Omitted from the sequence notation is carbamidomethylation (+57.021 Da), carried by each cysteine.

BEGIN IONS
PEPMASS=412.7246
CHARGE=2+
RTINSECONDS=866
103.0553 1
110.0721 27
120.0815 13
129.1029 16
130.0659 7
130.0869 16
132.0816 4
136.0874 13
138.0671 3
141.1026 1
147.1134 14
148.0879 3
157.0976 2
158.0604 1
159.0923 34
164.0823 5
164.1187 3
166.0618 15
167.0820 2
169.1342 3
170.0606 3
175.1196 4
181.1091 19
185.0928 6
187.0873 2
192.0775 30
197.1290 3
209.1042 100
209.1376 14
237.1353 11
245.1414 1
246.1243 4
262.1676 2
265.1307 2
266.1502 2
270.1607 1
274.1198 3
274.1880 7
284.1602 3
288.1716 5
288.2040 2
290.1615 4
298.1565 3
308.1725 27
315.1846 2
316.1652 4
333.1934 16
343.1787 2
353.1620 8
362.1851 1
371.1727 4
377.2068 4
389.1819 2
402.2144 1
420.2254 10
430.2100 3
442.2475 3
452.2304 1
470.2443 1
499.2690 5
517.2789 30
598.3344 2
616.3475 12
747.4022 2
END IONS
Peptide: AHVPSWK - high, 99%
Molecular formula: C39H57N11O9 | Calculated monoisotopic mass: 823.4341 Da | Precursor error: +0.7 ppm | Explained intensity: 71% | Precursor neutral mass: 823.435 Da
Peak assignments:
imm(H) 110.07
y1-H2O 129.10
y1-NH3 130.09
y1 147.11
internal PS-CO 157.10
imm(W) 159.09
internal PS-H2O 167.08
internal VP-CO 169.13
a2 181.11
internal PS 185.09
internal VP 197.13
b2 209.10
internal HV 237.14
internal SW-CO 246.12
internal VPS-H2O 266.15
internal SW 274.12
internal VPS 284.16
b3-H2O 290.16
b3 308.17
y2-H2O 315.18
y2-NH3 316.17
y2 333.19
internal PSW-H2O 353.16
internal PSW 371.17
y6(2+) 377.21
y3-H2O 402.21
y3 420.23
internal VPSW 470.24
y4-H2O 499.27
y4 517.28
y5-H2O 598.33
y5 616.35

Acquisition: The material is from Homo sapiens. Enzymatic digestion was performed using trypsin. Which instrument and fragmentation? Q Exactive and HCD.